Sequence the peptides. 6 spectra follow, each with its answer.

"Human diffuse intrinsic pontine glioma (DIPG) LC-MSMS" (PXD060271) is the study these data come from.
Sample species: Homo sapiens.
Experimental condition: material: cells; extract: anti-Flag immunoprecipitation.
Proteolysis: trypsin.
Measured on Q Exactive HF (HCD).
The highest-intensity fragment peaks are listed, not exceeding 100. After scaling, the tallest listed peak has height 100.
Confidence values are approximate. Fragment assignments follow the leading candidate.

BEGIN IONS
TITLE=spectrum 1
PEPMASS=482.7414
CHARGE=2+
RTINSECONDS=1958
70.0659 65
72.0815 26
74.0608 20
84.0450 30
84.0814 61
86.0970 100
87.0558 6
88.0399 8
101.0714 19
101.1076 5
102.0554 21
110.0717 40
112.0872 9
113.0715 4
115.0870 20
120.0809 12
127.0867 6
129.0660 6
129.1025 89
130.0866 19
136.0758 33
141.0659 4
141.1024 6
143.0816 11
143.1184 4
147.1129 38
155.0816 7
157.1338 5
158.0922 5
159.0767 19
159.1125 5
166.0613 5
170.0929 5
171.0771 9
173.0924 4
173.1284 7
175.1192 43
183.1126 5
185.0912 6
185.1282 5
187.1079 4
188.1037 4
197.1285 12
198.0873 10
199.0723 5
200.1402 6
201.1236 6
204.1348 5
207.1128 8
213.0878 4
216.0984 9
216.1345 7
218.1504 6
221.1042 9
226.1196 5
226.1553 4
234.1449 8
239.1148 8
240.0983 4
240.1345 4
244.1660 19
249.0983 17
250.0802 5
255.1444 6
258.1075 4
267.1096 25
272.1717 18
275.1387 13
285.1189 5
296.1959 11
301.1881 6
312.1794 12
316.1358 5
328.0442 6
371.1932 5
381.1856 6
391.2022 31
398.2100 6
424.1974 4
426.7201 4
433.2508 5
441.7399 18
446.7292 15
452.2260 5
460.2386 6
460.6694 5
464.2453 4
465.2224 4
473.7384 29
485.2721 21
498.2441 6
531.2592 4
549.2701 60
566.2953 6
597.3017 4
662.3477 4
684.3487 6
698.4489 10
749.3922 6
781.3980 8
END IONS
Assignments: 147.1129 [y1+ +K] | 234.1449 [y2+ +S] | 381.1856 [y3+ +M[Oxidation]] | 549.2701 [y5+ +PA] | 275.1387 [y5++] | 662.3477 [y6+ +L] | 749.3922 [y7+ +S] | 216.0984 [b2+ +QS] | 129.1025 [y1-H2O+] | 130.0866 [y1-NH3+] | 216.1345 [y2-H2O+] | 485.2721 [y5-CH4SO+] | 531.2592 [y5-H2O+] | 198.0873 [b2-H2O+] | 199.0723 [b2-NH3+] | 285.1189 [b3-H2O+] | 566.2953 [b6-H2O+] | 101.0714 [a1+] | 188.1037 [a2+] | 473.7384 [parent-H2O++] | 70.0659 [immonium P] | 84.0450 [immonium Q-NH3] | 84.0814 [immonium K-NH3] | 86.0970 [immonium L/I] | 101.1076 [immonium K]
Call: QSSLPAM[Oxidation]SK - firm
Precursor error: -1.3 ppm | Protein match: Protein wntless homolog (WLS, Q5T9L3)

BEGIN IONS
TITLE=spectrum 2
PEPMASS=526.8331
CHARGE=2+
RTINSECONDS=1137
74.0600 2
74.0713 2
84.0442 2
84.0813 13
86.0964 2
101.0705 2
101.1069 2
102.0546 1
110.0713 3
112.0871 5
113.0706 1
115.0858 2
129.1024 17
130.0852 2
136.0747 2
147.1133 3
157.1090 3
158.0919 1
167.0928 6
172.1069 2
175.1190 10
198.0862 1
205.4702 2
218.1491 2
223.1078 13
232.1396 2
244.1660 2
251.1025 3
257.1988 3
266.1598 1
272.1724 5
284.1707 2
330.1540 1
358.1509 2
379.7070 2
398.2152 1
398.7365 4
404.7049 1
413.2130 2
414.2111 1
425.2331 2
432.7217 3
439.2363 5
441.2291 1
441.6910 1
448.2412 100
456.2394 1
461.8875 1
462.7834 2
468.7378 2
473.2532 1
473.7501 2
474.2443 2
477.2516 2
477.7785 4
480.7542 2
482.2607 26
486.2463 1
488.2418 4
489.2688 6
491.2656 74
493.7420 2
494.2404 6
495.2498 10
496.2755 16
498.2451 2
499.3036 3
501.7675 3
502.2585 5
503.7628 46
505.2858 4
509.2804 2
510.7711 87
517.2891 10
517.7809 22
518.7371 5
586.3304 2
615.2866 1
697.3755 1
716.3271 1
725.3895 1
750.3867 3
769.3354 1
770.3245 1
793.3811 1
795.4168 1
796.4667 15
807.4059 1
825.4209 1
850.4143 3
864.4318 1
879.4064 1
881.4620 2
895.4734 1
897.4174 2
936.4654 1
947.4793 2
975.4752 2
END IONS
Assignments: 147.1133 [y1+ +K] | 244.1660 [y2+ +P] | 586.3304 [y5+ +GER] | 796.4667 [y7+ +PL] | 398.7365 [y7++] | 462.7834 [y8++ +K] | 257.1988 [b2+ +KK] | 129.1024 [y1-H2O+] | 130.0852 [y1-NH3+] | 101.1069 [a1+] | 84.0442 [immonium E-H2O] | 84.0813 [immonium K-NH3] | 86.0964 [immonium L/I] | 102.0546 [immonium E] | 112.0871 [immonium R-NH3]
Call: KKPLGERPK - good
Precursor error: +1.4 ppm | Protein match: La-related protein 7 (LARP7, Q4G0J3)

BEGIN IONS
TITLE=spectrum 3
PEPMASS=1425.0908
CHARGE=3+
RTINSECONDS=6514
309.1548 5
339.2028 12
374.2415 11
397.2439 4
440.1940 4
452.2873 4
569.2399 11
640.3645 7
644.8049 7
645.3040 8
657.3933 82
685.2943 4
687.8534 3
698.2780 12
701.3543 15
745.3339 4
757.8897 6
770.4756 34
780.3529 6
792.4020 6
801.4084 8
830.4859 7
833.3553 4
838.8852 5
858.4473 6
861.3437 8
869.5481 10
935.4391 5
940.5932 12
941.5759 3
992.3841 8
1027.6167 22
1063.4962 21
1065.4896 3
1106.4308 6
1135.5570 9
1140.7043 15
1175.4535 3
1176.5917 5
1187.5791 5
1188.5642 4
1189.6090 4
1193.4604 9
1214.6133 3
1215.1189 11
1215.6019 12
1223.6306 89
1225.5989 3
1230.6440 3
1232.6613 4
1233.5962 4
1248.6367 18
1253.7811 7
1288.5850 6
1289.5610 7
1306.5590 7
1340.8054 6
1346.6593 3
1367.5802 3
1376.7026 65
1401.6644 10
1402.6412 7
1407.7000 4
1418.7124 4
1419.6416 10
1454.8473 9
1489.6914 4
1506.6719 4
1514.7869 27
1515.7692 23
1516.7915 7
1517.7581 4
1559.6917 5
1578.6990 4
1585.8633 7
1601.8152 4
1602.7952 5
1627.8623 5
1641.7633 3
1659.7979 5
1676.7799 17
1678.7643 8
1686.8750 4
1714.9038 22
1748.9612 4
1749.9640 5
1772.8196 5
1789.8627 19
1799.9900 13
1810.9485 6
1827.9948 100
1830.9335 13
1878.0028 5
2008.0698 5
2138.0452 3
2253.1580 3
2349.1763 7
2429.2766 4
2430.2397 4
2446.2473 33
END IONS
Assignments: 374.2415 [y3+ +LNK] | 657.3933 [y6+ +PSV] | 770.4756 [y7+ +L] | 869.5481 [y8+ +V] | 940.5932 [y9+ +A] | 1027.6167 [y10+ +S] | 1140.7043 [y11+ +L] | 1253.7811 [y12+ +L] | 1340.8054 [y13+ +S] | 1454.8473 [y14+ +N] | 1748.9612 [y16+ +YM] | 1878.0028 [y17+ +E] | 2138.0452 [y19+ +ME] | 2349.1763 [y21+ +PN] | 2446.2473 [y22+ +P] | 1223.6306 [y22++] | 1135.5570 [b10+] | 1248.6367 [b11+ +L] | 1376.7026 [b12+ +Q] | 1601.8152 [b14+ +PQ] | 801.4084 [b14++] | 1714.9038 [b15+ +L] | 1827.9948 [b16+ +I] | 640.3645 [y6-NH3+] | 1214.6133 [y22-H2O++] | 1215.1189 [y22-NH3++] | 1230.6440 [b11-H2O+] | 792.4020 [b14-H2O++] | 1810.9485 [b16-NH3+] | 1189.6090 [b21-H2O++] | 1401.6644 [b24-NH3++] | 1799.9900 [a16+] | 309.1548 [int. PPN] | 339.2028 [int. LQP] | 397.2439 [int. VLPS] | 440.1940 [int. PPNM] | 452.2873 [int. PQLI] | 569.2399 [int. PPNME] | 685.2943 [int. PADC[Carbamidomethyl]QI] | 698.2780 [int. PPNMEE] | 1749.9640 [y16+ iso1]
Call: SLLPADC[Carbamidomethyl]QIHLQPQLIPPNMEEYMNSLLSAVLPSVLNK - good
Precursor error: +11.9 ppm | Protein match: Mini-chromosome maintenance complex-binding protein (MCMBP, Q9BTE3)

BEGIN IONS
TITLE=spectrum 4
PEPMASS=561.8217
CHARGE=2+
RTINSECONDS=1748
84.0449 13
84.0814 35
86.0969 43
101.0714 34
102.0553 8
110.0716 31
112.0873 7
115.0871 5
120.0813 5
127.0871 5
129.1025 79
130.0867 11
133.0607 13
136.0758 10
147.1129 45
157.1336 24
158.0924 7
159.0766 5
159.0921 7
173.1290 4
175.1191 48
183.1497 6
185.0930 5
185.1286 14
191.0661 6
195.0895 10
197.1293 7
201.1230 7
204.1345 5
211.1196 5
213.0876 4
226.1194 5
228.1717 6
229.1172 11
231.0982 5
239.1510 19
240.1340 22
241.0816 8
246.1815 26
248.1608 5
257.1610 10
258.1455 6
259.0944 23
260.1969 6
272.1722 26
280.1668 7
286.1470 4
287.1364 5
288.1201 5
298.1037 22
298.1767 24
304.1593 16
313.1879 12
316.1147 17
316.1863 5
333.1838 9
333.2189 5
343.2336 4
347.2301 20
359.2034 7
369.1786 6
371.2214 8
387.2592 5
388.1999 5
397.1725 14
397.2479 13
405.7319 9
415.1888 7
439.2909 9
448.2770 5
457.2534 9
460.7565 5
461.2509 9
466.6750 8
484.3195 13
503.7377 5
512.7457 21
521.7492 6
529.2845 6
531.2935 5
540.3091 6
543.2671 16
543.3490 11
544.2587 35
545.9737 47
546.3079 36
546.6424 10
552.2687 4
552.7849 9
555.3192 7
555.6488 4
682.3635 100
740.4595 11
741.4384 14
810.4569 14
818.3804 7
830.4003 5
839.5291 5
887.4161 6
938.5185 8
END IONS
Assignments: 175.1191 [y1+ +R] | 457.2534 [y5+] | 682.3635 [y7+ +PQ] | 810.4569 [y8+ +K] | 405.7319 [y8++] | 938.5185 [y9+ +Q] | 185.1286 [b2+ +AI] | 313.1879 [b3+ +Q] | 158.0924 [y1-NH3+] | 461.2509 [y9-NH3++] | 157.1336 [a2+] | 226.1194 [int. PAG] | 84.0449 [immonium Q-NH3] | 84.0814 [immonium K-NH3] | 86.0969 [immonium L/I] | 101.0714 [immonium Q] | 112.0873 [immonium R-NH3]
Call: AIQKPQPAGGR - good
Precursor error: -1.5 ppm

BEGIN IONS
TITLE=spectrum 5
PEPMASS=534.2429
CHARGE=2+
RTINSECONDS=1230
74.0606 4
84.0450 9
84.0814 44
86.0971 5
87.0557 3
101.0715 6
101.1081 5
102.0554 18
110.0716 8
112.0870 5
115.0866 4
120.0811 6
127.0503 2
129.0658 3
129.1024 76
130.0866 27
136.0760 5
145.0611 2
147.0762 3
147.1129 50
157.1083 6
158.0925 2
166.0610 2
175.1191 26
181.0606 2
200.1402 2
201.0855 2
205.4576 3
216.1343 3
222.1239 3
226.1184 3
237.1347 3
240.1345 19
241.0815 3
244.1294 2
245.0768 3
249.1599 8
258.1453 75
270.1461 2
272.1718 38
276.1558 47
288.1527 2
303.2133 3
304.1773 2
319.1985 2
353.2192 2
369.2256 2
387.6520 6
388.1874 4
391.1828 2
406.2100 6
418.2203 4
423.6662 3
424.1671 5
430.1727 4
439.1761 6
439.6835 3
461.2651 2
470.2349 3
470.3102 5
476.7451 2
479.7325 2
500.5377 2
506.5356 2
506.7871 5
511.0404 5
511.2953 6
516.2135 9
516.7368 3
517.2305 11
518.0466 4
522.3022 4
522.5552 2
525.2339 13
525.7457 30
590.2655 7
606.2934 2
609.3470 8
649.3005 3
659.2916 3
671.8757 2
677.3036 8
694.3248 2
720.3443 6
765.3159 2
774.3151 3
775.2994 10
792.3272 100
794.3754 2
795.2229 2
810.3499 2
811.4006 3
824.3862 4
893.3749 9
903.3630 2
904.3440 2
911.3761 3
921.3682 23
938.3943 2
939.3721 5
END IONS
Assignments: 147.1129 [y1+ +K] | 276.1558 [y2+ +E] | 391.1828 [y3+ +D] | 911.3761 [y8+] | 304.1773 [b2+ +RF] | 418.2203 [b3+ +N] | 590.2655 [b5+ +DG] | 677.3036 [b6+ +S] | 792.3272 [b7+ +D] | 921.3682 [b8+ +E] | 129.1024 [y1-H2O+] | 130.0866 [y1-NH3+] | 258.1453 [y2-H2O+] | 517.2305 [y5-H2O+] | 659.2916 [b6-H2O+] | 774.3151 [b7-H2O+] | 775.2994 [b7-NH3+] | 903.3630 [b8-H2O+] | 904.3440 [b8-NH3+] | 893.3749 [a8+] | 525.2339 [parent-H2O++] | 127.0503 [int. GS-H2O] | 145.0611 [int. GS] | 245.0768 [int. DE] | 84.0450 [immonium E-H2O] | 84.0814 [immonium K-NH3] | 87.0557 [immonium N] | 101.1081 [immonium K] | 102.0554 [immonium E] | 112.0870 [immonium R-NH3] | 120.0811 [immonium F]
Call: RFNDGSDEK - firm
Precursor error: +3.1 ppm | Protein match: ATP synthase F(1) complex subunit alpha, mitochondrial (ATP5F1A, P25705)

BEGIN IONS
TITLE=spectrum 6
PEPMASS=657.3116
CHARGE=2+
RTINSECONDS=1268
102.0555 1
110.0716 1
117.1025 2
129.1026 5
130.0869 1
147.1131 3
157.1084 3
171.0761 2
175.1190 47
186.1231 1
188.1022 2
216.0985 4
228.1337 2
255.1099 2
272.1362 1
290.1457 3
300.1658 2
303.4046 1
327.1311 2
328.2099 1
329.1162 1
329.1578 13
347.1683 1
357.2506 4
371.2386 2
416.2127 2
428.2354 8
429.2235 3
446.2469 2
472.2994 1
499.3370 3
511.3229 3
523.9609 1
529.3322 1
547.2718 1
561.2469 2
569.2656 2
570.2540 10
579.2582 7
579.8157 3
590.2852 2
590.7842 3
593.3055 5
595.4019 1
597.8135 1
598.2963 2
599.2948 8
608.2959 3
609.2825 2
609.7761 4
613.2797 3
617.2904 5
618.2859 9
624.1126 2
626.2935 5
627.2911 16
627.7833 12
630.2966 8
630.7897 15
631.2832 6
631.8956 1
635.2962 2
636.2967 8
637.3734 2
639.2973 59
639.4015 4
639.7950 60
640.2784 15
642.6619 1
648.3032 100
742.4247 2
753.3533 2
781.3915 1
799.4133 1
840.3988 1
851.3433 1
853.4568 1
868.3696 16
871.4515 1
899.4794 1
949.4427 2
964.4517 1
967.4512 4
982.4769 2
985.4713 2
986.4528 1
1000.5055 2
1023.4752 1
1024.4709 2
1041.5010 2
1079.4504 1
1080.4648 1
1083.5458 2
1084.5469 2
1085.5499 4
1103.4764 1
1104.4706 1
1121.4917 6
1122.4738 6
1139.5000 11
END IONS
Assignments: 175.1190 [y1+ +R] | 290.1457 [y2+ +D] | 446.2469 [y3+ +R] | 579.2582 [y9++] | 329.1578 [b3+ +RGD] | 868.3696 [b7+] | 1024.4709 [b8+ +R] | 1139.5000 [b9+ +D] | 570.2540 [b9++] | 157.1084 [y1-H2O+] | 272.1362 [y2-H2O+] | 428.2354 [y3-H2O+] | 429.2235 [y3-NH3+] | 967.4512 [y7-H2O+] | 851.3433 [b7-NH3+] | 1121.4917 [b9-H2O+] | 1122.4738 [b9-NH3+] | 561.2469 [b9-H2O++] | 648.3032 [parent-H2O++] | 110.0716 [immonium H]
Call: RGDTWHDRDR - firm
Precursor error: +5.0 ppm | Protein match: Nuclear RNA export factor 1 (NXF1, Q9UBU9)